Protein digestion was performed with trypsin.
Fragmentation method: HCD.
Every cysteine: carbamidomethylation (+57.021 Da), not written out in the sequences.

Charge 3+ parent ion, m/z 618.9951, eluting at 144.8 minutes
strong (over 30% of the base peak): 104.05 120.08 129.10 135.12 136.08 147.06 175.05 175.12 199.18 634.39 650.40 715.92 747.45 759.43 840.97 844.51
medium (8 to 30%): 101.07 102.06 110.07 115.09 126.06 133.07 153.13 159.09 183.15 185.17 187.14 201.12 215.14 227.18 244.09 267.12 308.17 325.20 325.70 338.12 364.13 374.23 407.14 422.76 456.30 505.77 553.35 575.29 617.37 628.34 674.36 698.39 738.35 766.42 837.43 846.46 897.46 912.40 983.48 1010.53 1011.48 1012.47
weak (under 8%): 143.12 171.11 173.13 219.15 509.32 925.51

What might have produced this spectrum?
[Carbamyl]-MYSYPARVPPPPPIAR, very strong

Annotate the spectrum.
[(175.12, "y1"), (456.30, "y4"), (553.35, "y5"), (650.40, "y6"), (325.70, "y6++"), (747.45, "y7"), (374.23, "y7++"), (844.51, "y8"), (422.76, "y8++"), (634.39, "y12++"), (715.92, "y13++"), (759.43, "y14++"), (840.97, "y15++"), (175.05, "b1"), (338.12, "b2"), (912.40, "b7"), (1011.48, "b8"), (407.14, "b3-H2O"), (147.06, "a1"), (983.48, "a8"), (325.20, "internal PAR"), (104.05, "imm. M"), (136.08, "imm. Y")]

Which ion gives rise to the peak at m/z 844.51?
The ion y8 gives the peak at m/z 844.51; it corresponds to the last 8 residues (PPPPPIAR), charge 1+.